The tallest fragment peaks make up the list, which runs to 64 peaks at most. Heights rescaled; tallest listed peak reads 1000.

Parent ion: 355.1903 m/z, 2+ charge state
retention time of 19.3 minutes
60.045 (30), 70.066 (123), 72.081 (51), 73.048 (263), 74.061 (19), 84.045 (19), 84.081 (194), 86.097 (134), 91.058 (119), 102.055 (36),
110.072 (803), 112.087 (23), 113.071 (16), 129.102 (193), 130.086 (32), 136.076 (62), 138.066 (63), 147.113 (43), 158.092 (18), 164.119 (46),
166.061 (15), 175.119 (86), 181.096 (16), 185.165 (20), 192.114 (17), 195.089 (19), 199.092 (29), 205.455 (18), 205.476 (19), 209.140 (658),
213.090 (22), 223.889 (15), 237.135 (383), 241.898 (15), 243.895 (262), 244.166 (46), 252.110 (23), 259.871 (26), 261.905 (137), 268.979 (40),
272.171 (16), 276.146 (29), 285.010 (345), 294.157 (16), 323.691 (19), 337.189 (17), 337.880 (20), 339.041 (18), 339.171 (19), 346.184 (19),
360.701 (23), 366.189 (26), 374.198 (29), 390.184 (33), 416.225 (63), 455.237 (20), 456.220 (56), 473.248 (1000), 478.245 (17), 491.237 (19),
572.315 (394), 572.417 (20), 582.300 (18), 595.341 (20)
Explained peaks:
60.045 immonium S
70.066 immonium P
72.081 immonium V
110.072 immonium H
112.087 immonium R-NH3
158.092 y1-NH3
175.119 y1
209.140 a2
237.135 b2
276.146 b3-H2O
294.157 b3
346.184 parent-H2O^2
416.225 y4
455.237 y5-H2O
456.220 y5-NH3
473.248 y5
478.245 b5
572.315 y6
Matches:
1) HVGPSGR (98%)
Mods: none
Molecular formula: C29H48N12O9
Calculated monoisotopic mass: 708.3667 Da
Precursor error: -0.9 ppm
Backbone bonds with an ion: 5 of 6
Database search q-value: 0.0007
Protein: RecQ-like DNA helicase BLM (BLM, P54132)
Protein positions: 1102-1108
Measured neutral mass: 708.366 Da
Order taken from the database: P4-S5

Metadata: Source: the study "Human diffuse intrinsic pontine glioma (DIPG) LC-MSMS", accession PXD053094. In terms of species, the sample is from Homo sapiens. Proteins were cut into peptides with trypsin. Measured on Q Exactive HF (HCD).